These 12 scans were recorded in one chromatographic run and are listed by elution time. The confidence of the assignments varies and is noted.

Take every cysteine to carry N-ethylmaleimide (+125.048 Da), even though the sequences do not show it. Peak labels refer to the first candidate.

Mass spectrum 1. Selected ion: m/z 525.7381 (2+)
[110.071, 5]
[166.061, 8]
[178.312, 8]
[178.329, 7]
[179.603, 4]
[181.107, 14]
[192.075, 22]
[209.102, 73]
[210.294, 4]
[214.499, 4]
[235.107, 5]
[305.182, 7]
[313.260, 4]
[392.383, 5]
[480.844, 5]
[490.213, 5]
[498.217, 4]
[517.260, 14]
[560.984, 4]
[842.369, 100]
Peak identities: y3 +GTK at 305.182, y5 +PD at 517.260, y7 +PC at 842.369, y8++ +H at 490.213, b2 +AH at 209.102, a2 at 181.107, imm(H) at 110.071
Leading candidate: AHPCPDGTK
Probability: 70%
Observed mass: 1049.462 Da

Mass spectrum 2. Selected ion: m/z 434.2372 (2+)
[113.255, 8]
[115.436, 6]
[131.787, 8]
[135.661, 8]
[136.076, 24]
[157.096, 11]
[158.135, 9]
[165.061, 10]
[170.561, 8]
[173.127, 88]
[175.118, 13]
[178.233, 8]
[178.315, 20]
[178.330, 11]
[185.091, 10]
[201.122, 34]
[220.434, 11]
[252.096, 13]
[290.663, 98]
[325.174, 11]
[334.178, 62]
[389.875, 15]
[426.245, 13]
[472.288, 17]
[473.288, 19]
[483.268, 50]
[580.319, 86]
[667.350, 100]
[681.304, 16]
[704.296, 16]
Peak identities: y1 +R at 175.118, y4 +GPP at 426.245, y5 +G at 483.268, y6 +P at 580.319, y6++ at 290.663, y7 +S at 667.350, y7++ at 334.178, b2 +SI at 201.122, y7-H2O++ at 325.174, a2 at 173.127, int. SP-CO at 157.096, int. SP at 185.091
Leading candidate: SISPGGPPR
Probability: 90%
Mass error: -1.3 ppm
Matched intensity: 71%
Bonds covered: 5 of 8
Observed mass: 866.460 Da

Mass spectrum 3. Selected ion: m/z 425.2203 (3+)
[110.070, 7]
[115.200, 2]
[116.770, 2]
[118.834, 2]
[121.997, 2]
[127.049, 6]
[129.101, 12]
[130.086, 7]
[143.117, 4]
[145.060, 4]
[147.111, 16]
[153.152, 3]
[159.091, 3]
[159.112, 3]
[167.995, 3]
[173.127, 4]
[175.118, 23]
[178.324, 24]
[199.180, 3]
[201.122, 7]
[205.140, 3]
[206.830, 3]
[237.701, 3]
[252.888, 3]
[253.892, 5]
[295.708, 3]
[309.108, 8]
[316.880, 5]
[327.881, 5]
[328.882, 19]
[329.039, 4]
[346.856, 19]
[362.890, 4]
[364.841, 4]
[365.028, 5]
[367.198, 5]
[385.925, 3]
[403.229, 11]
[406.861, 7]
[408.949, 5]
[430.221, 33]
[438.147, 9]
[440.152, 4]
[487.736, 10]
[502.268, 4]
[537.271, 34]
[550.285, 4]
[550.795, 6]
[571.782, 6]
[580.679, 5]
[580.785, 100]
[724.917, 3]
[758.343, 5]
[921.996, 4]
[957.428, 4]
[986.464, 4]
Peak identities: y1 +R at 175.118, y3 +LD at 403.229, y7++ at 430.221, y8++ +D at 487.736, y9++ +V at 537.271, y10++ +S at 580.785, b2 +IS at 201.122, y8-NH3 at 957.428, y10-H2O++ at 571.782, a2 at 173.127
Leading candidate: ISVDGQRDLDR
Probability: 95%
Mass error: -2.5 ppm
Matched intensity: 47%
Bonds covered: 6 of 10
Observed mass: 1272.639 Da

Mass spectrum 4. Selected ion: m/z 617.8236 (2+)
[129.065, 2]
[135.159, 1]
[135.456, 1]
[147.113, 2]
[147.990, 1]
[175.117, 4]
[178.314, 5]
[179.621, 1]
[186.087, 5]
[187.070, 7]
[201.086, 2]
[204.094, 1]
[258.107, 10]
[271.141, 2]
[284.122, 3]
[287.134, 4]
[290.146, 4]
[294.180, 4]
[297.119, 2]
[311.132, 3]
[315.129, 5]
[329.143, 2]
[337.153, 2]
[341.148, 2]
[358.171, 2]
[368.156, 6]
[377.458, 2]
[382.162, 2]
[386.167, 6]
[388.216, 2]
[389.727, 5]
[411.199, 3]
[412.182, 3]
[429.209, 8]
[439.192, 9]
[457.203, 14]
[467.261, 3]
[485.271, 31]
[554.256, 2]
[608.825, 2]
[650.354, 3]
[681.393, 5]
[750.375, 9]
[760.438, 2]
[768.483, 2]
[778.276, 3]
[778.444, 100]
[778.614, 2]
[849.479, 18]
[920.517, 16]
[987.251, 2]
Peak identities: y1 +K at 147.113, y4 +GPS at 388.216, y5 +P at 485.271, y7 +PV at 681.393, y8 +P at 778.444, y8++ at 389.727, y9 +A at 849.479, y10 +A at 920.517, b2 +GA at 129.065, b3 +G at 186.087, b4 +E at 315.129, b5 +A at 386.167, b6 +A at 457.203, b7 +P at 554.256, b9 +PV at 750.375, y5-H2O at 467.261, y8-H2O at 760.438, b4-H2O at 297.119, b5-H2O at 368.156, b6-H2O at 439.192, a4 at 287.134, a5 at 358.171, a6 at 429.209, int. GE at 187.070, int. EA at 201.086, int. AGE at 258.107, int. PPV at 294.180, int. AGEA at 329.143
Leading candidate: GAGEAAPPVPGPSK
Probability: 90%
Mass error: -2.2 ppm
Matched intensity: 84%
Bonds covered: 9 of 13
Observed mass: 1233.633 Da

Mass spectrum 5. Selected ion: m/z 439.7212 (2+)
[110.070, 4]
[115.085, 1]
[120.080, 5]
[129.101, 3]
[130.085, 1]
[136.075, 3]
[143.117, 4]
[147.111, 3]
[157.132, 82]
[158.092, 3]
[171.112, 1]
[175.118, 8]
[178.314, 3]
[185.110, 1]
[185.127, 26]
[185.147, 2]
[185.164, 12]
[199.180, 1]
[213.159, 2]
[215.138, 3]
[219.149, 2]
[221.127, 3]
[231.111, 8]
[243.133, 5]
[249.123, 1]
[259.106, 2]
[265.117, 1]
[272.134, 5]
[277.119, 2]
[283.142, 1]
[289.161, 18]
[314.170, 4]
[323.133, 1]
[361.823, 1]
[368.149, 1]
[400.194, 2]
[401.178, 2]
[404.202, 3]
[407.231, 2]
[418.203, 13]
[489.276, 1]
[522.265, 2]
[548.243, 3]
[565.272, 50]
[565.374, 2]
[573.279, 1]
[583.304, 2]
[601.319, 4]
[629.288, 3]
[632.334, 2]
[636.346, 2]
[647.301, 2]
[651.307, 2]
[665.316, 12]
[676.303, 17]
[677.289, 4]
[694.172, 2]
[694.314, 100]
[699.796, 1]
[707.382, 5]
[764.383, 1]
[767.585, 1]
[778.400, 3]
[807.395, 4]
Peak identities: y1 +R at 175.118, y2 +N at 289.161, y3 +E at 418.203, y4 +F at 565.272, y4++ at 283.142, y5 +E at 694.314, y6 +L at 807.395, y6++ at 404.202, b2 +AL at 185.127, b3 +E at 314.170, y1-NH3 at 158.092, y2-NH3 at 272.134, y3-H2O at 400.194, y3-NH3 at 401.178, y4-NH3 at 548.243, y5-H2O at 676.303, y5-NH3 at 677.289, a2 at 157.132, int. LE-CO at 215.138, int. LE at 243.133, int. EF-CO at 249.123, int. EF-H2O at 259.106, int. EF at 277.119, imm(F) at 120.080
Leading candidate: ALEFENR
Probability: 95%
Mass error: -1.7 ppm
Matched intensity: 77%
Bonds covered: 6 of 6
Observed mass: 877.428 Da

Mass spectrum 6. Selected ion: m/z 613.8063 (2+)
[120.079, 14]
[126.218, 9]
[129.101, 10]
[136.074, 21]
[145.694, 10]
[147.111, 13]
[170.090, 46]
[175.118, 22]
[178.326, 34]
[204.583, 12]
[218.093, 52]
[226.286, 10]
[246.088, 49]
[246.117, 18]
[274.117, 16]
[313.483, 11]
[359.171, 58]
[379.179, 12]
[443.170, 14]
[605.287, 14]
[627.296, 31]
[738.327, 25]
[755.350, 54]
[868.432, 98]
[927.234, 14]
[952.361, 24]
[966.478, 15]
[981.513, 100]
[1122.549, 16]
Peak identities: y1 +K at 147.111, y5 at 627.296, y6 +Q at 755.350, y7 +I at 868.432, y8 +L at 981.513, b2 +NM at 246.088, b3 +L at 359.171, y1-H2O at 129.101, y6-NH3 at 738.327, a2 at 218.093, p-NH3++ at 605.287, imm(Y) at 136.074
Leading candidate: NMLIQTTYDK
Probability: 95%
Mass error: -2.6 ppm
Matched intensity: 64%
Bonds covered: 5 of 9
Observed mass: 1225.598 Da

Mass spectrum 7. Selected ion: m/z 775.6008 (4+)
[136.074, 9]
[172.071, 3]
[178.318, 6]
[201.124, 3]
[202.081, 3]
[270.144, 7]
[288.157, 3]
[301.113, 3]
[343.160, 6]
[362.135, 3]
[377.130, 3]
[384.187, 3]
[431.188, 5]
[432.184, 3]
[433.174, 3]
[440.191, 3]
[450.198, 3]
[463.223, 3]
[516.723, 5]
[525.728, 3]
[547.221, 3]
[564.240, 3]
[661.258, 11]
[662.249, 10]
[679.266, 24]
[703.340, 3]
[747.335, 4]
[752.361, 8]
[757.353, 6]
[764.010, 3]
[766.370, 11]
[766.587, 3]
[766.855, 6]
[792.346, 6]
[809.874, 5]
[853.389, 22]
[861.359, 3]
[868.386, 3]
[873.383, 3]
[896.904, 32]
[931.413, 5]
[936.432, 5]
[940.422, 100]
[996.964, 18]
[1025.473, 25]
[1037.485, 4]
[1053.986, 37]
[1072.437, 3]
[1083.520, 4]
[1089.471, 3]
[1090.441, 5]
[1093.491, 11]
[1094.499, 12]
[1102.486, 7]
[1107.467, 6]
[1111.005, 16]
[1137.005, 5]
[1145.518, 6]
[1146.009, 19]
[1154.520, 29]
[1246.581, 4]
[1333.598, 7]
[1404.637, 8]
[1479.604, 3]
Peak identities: -
Leading candidate: not identified
Observed mass: 3098.374 Da

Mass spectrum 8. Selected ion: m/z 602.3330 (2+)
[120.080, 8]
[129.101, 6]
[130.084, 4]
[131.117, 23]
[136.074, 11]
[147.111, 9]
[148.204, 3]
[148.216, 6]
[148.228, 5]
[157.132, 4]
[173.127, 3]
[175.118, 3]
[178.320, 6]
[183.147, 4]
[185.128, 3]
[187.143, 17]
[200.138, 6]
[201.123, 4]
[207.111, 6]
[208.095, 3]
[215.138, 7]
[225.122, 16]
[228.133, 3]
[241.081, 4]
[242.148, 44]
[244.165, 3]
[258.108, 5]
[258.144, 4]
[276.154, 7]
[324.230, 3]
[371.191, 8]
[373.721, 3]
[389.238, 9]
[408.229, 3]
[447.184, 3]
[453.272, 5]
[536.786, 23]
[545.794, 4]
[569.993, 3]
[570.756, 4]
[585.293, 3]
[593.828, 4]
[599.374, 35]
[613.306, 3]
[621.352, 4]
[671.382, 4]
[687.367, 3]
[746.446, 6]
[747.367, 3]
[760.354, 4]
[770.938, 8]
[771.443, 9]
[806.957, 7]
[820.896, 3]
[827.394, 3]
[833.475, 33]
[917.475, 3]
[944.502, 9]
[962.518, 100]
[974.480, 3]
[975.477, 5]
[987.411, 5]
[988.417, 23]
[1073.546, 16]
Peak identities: y1 +K at 147.111, y2 +E at 276.154, y3 +I at 389.238, y5 +PI at 599.374, y6 +F at 746.446, y6++ at 373.721, y7 +S at 833.475, y8 +E at 962.518, y9++ +Q at 545.794, b2 +LQ at 242.148, b3 +E at 371.191, y1-H2O at 129.101, y1-NH3 at 130.084, y2-H2O at 258.144, y7-H2O++ at 408.229, y8-H2O at 944.502, y9-NH3 at 1073.546, y9-H2O++ at 536.786, b2-NH3 at 225.122, p-NH3++ at 593.828, int. QE at 258.108, int. PIIE at 453.272, imm(F) at 120.080
Leading candidate: LQESFPIIEK
Probability: 99%
Mass error: -2.7 ppm
Matched intensity: 61%
Bonds covered: 8 of 9
Observed mass: 1202.651 Da

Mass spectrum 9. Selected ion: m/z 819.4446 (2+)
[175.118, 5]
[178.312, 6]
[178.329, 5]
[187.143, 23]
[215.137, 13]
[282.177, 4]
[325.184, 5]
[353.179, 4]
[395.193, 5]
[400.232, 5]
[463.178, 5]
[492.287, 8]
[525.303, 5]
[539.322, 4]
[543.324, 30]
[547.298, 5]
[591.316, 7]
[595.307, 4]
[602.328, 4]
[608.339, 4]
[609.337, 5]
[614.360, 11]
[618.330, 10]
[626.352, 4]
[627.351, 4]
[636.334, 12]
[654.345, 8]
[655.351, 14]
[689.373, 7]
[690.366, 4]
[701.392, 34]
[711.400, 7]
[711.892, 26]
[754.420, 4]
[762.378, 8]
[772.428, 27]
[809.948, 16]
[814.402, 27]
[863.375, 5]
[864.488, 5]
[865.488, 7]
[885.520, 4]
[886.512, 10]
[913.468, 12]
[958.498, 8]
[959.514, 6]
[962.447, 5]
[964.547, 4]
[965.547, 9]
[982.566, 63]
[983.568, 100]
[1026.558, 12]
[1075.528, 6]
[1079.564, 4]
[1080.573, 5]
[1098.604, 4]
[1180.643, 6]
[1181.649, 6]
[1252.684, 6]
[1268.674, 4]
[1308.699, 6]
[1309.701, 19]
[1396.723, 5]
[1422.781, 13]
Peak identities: y1 +R at 175.118, y5 at 602.328, y7 +PD at 814.402, y8 +V at 913.468, y9 +L at 1026.558, y11 +EL at 1268.674, y12 +Q at 1396.723, y12-NH3++ at 690.366, b3-NH3 at 353.179, b5-NH3 at 595.307
Leading candidate: QIQELLVPDVEQAR
Probability: 85%
Mass error: -2.3 ppm
Matched intensity: 11%
Bonds covered: 7 of 13
Observed mass: 1636.875 Da

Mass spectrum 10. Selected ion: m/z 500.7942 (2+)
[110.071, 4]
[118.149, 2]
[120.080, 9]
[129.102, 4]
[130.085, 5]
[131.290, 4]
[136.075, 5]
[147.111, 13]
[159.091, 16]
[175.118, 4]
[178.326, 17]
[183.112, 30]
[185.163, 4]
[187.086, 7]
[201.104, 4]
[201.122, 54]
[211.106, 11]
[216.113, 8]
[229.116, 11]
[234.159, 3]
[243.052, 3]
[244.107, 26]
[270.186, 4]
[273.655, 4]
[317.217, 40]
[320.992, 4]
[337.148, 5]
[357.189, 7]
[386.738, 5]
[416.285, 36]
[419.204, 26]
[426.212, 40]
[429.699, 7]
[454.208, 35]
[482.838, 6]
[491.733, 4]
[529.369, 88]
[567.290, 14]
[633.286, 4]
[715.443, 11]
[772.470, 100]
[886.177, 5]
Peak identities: y1 +K at 147.111, y3 +GL at 317.217, y4 +V at 416.285, y5 +L at 529.369, y6 +W at 715.443, y7 +G at 772.470, y7++ at 386.738, b2 +EV at 229.116, y1-H2O at 129.102, y1-NH3 at 130.085, b2-H2O at 211.106, b4-H2O at 454.208, b5-H2O at 567.290, a2 at 201.122, int. GW-CO at 216.113, int. GW at 244.107, int. GWL at 357.189, imm(W) at 159.091
Leading candidate: EVGWLVGLK
Probability: 98%
Mass error: -1.5 ppm
Matched intensity: 70%
Bonds covered: 6 of 8
From protein: Tethering factor for nuclear proteasome STS1 (FGENESH: predicted gene_5.24, A0A0K3CCH6)
Observed mass: 999.574 Da

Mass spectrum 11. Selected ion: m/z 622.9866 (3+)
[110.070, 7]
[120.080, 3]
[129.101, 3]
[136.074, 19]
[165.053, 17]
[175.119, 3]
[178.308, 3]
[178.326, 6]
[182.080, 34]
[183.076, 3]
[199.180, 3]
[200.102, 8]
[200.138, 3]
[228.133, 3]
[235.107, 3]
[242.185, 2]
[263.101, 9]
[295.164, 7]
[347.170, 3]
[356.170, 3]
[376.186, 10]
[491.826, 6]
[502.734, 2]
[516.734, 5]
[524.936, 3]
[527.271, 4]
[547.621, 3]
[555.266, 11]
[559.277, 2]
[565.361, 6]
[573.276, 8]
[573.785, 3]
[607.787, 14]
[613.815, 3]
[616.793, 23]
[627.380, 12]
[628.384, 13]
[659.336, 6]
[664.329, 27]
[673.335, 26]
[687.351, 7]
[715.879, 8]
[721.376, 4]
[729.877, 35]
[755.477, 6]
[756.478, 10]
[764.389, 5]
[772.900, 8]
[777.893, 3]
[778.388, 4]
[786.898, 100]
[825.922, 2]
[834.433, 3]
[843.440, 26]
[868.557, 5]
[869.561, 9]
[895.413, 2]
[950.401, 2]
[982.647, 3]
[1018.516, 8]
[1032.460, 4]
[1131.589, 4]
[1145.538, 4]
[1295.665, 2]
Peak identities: -
Leading candidate: no peptide assigned
Observed mass: 1865.938 Da

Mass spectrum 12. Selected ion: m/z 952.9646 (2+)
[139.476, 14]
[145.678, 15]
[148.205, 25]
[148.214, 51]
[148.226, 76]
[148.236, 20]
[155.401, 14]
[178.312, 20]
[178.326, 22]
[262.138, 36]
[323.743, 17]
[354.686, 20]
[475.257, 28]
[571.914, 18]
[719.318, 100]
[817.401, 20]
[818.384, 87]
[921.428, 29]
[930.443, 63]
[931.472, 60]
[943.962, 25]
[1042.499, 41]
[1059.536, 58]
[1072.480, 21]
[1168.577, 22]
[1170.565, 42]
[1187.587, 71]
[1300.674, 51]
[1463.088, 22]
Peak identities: -
Leading candidate: unknown
Observed mass: 1903.915 Da

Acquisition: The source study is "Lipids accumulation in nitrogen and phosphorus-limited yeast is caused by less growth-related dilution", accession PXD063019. The study covers Yarrowia lipolytica and Rhodotorula toruloides. Protein cleavage by trypsin. Fragmented using HCD.